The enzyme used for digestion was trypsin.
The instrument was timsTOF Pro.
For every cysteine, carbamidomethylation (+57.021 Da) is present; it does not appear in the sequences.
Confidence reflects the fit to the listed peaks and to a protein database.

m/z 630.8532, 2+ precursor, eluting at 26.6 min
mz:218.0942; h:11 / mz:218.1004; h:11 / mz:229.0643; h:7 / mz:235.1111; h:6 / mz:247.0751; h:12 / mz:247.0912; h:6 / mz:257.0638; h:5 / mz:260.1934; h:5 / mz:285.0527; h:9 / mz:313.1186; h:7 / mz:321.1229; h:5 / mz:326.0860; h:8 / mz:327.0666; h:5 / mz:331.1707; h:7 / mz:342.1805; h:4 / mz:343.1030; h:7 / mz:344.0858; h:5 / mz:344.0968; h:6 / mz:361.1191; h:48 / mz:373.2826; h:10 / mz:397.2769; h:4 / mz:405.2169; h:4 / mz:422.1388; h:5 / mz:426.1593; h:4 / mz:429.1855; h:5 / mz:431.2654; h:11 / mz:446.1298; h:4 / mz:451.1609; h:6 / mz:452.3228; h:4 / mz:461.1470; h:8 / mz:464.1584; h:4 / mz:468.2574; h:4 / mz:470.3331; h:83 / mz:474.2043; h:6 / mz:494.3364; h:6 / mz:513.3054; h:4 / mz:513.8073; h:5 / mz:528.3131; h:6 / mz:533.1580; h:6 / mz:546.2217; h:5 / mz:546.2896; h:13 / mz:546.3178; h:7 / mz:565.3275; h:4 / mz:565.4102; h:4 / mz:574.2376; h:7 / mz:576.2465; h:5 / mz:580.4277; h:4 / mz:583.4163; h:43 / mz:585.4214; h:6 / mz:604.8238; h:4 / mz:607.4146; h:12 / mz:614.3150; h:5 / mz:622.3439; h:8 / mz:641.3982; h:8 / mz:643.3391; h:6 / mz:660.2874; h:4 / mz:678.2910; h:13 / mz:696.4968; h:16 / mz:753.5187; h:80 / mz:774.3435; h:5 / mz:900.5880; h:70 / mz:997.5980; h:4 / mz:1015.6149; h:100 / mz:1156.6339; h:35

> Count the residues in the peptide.
Peptide length = 11 residues.

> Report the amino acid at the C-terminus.
That is lysine (K).

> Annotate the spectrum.
218.0942: a2+ | 229.0643: b2-NH3+ | 247.0751: internal MD | 260.1934: y2+ | 343.1030: b3-H2O+ | 344.0858: b3-NH3+ | 361.1191: b3+ | 373.2826: y3+ | 431.2654: internal FGLL | 451.1609: internal MDFG | 452.3228: y4-H2O+ | 470.3331: y4+ | 565.3275: y10-NH3++ | 583.4163: y5+ | 622.3439: prec-NH3++ | 660.2874: b6-H2O+ | 678.2910: b6+ | 696.4968: y6+ | 753.5187: y7+ | 774.3435: b7-NH3+ | 900.5880: y8+ | 997.5980: y9-H2O+ | 1015.6149: y9+

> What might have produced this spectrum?
NMDFGLLPLLK
How sure: near certain

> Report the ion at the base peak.
What appears at m/z 1015.6149 is y9+, namely the last 9 residues (DFGLLPLLK), charge 1+.